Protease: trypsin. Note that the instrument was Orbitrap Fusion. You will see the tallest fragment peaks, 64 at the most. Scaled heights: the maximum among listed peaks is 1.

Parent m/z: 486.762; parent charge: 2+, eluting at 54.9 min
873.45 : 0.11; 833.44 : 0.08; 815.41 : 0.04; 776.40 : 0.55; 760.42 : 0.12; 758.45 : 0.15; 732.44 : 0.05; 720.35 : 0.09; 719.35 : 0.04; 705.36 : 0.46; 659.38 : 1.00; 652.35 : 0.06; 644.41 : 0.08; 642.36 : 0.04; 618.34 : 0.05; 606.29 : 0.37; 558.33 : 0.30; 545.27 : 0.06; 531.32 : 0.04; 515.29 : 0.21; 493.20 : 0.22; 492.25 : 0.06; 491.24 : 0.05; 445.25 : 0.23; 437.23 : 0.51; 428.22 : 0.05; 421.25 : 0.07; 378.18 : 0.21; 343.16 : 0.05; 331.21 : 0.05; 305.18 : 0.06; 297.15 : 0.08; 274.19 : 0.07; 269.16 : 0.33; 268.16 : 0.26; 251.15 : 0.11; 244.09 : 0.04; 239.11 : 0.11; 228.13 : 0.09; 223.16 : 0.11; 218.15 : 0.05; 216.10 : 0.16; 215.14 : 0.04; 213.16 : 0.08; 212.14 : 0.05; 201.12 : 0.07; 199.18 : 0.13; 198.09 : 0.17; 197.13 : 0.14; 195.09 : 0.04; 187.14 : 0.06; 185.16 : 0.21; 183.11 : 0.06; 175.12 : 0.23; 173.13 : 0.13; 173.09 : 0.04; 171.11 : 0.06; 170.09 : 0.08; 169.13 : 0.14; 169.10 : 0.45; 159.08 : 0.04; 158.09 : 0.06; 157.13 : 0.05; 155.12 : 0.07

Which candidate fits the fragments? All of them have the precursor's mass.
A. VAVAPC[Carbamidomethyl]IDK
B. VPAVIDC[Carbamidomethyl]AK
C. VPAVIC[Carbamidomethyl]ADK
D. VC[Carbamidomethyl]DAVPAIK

B, VPAVIDC[Carbamidomethyl]AK. Count the b and y ions that match: 3 for A, 10 for B, 8 for C and 2 for D.

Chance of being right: 99%
Ion assignments: 218.15 is y2 +AK | 378.18 is y3 +C[Carbamidomethyl] | 493.20 is y4 +D | 606.29 is y5 +I | 705.36 is y6 +V | 776.40 is y7 +A | 873.45 is y8 +P | 437.23 is y8^2 | 197.13 is b2 +VP | 268.16 is b3 +A | 201.12 is y2-NH3 | 428.22 is y8-H2O^2 | 169.13 is a2
Apparently also in the isolation window: GGTVTLNGVR (2+), giving 175.12 is y1 | 216.10 is b3 | 274.19 is y2 | 331.21 is y3 | 445.25 is y4 | 558.33 is y5 | 659.38 is y6 | 758.45 is y7